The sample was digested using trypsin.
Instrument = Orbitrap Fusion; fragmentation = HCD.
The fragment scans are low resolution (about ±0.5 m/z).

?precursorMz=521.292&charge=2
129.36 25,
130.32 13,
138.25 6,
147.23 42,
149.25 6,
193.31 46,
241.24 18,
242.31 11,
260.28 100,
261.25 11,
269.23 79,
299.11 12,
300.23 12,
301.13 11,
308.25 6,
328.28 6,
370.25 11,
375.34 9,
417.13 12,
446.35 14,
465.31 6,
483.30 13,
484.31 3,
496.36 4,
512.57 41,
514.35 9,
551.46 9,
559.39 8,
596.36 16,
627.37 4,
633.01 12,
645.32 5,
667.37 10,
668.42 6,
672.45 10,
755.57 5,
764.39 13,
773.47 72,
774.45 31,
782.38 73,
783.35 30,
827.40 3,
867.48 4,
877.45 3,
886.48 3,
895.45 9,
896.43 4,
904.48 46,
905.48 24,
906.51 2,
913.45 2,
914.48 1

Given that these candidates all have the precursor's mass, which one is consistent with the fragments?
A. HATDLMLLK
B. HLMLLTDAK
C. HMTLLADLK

Candidate C. The counts of b and y ions that match are 7 for A, 3 for B and 17 for C.

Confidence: 0.99
Ion assignments: 147.23 is y(1); 260.28 is y(2); 375.34 is y(3); 446.35 is y(4); 559.39 is y(5); 672.45 is y(6); 773.47 is y(7); 904.48 is y(8); 269.23 is b(2); 370.25 is b(3); 483.30 is b(4); 596.36 is b(5); 667.37 is b(6); 782.38 is b(7); 895.45 is b(8); 755.57 is y(7)-H2O; 886.48 is y(8)-H2O; 465.31 is b(4)-H2O; 764.39 is b(7)-H2O; 877.45 is b(8)-H2O; 241.24 is a(2); 867.48 is a(8); 512.57 is precursor-H2O^2+; 484.31 is b(4) iso1; 774.45 is y(7) iso1; 783.35 is b(7) iso1; 896.43 is b(8) iso1; 905.48 is y(8) iso1